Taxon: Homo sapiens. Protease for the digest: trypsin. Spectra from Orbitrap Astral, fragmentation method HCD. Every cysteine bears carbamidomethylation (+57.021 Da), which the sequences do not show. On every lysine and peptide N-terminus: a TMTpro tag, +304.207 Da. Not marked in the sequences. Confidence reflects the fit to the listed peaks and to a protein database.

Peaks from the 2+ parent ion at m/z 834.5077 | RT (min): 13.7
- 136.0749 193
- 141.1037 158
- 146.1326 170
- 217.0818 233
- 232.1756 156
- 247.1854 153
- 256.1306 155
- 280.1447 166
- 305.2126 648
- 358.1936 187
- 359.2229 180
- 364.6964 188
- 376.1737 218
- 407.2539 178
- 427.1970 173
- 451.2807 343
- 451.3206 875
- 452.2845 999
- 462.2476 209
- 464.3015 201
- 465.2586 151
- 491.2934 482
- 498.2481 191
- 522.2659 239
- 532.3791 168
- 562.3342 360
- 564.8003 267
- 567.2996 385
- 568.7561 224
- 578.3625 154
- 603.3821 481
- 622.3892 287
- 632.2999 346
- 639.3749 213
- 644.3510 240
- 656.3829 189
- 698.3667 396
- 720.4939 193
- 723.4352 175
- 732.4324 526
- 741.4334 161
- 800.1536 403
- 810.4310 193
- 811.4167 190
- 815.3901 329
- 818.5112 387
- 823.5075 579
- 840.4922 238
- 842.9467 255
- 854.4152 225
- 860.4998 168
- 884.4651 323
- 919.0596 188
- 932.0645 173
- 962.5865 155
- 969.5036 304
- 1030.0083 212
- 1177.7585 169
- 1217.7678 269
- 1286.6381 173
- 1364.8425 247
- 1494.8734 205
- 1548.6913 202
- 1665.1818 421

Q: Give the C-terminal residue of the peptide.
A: It is lysine (K).

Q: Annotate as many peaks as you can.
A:
451.3206: y1
823.5075: y4
491.2934: b1
562.3342: b2
732.4324: b4
532.3791: y2-H2O
305.2126: cleaved tag

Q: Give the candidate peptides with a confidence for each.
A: WALGISWVK (95%)

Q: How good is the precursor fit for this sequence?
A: Theoretical m/z = 834.5101, thus error = -2.8 ppm.